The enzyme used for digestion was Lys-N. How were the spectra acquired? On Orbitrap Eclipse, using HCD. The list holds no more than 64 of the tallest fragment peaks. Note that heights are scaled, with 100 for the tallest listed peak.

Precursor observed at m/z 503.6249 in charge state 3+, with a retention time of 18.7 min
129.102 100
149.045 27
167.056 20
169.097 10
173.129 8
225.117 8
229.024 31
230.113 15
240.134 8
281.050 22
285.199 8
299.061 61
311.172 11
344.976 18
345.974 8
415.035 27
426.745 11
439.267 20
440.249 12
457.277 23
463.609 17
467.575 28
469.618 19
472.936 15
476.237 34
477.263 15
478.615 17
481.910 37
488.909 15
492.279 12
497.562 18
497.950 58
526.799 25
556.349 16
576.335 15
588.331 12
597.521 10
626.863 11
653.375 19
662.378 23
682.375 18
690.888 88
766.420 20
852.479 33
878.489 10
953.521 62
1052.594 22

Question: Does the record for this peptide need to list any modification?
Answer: None to report.

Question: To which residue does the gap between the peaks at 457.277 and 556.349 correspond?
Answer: The spacing of 99.072 matches valine (V), whose residue mass is 99.068.

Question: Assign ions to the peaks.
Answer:
y_8	852.479
y_8++	426.745
y_9 +T	953.521
y_9++	477.263
y_10 +V	1052.594
y_10++	526.799
y_11++ +V	576.335
y_12++ +T	626.863
y_13++ +A	662.378
y_14++ +G	690.888
b_5	457.277
b_6 +V	556.349
y_13-H2O++	653.375
y_14-NH3++	682.375
b_2-NH3	169.097
b_3-NH3	240.134
b_5-H2O	439.267
b_5-NH3	440.249
b_12-NH3++	588.331
prec-NH3+++	497.950
GAT internal	230.113

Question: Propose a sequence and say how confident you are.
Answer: {"KGATVVTGGKRHQLG": "99%"}

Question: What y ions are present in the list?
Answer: y8, y9, y10, y11, y12, y13 and y14.